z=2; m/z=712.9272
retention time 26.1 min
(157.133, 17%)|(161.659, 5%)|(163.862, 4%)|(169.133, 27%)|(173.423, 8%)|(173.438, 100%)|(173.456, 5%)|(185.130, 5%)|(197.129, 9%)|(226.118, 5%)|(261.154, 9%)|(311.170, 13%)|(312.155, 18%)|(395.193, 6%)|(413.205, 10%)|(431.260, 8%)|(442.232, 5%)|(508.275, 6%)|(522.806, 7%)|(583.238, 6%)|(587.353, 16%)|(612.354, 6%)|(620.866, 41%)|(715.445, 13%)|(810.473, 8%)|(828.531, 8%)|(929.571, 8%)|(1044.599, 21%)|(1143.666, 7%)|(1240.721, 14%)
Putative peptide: AIPVDTIKGVGINK (99%)
Modifications: none; Theoretical neutral mass: 1423.8399 Da; Error: -0.0 ppm; Cleavages seen: 9 of 13; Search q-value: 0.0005; From protein: Ribosome biogenesis GTPase A (CD630_12580, Q18BC0); Residues: 86-99; Precursor neutral mass: 1423.840 Da; Residues the ladder does not order: A1-I2, G9-V10, G11-I12, N13-K14
Assignments: {"620.866": "y12++", "169.133": "int. PV-CO", "1044.599": "y10", "312.155": "int. PVD", "157.133": "a2", "587.353": "y6", "1240.721": "y12", "715.445": "y7", "413.205": "int. PVDT", "197.129": "int. PV", "261.154": "y2", "431.260": "y4", "828.531": "y8", "929.571": "y9", "522.806": "y10++", "1143.666": "y11", "612.354": "y12-NH3++", "185.130": "b2"}

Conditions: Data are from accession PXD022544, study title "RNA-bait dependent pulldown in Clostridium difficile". Sampled organism(s): Clostridioides difficile 630. RNA-binding proteins of Clostridium difficile strain 630 were captured from cell lysate with biotinylated bait RNAs on streptavidin beads and identified by mass spectrometry. Bait RNAs coupled to adaptor-biotin streptavidin Dynabeads M-270; lysate applied, washed, eluted with LDS sample buffer; LC-MS/MS on Orbitrap Fusion. Experimental condition: strain: 630; material: cell lysate; extract: RNA-bait pull-down eluate (streptavidin beads). The proteins were cleaved with trypsin. Fragmentation: HCD; instrument: Orbitrap Fusion.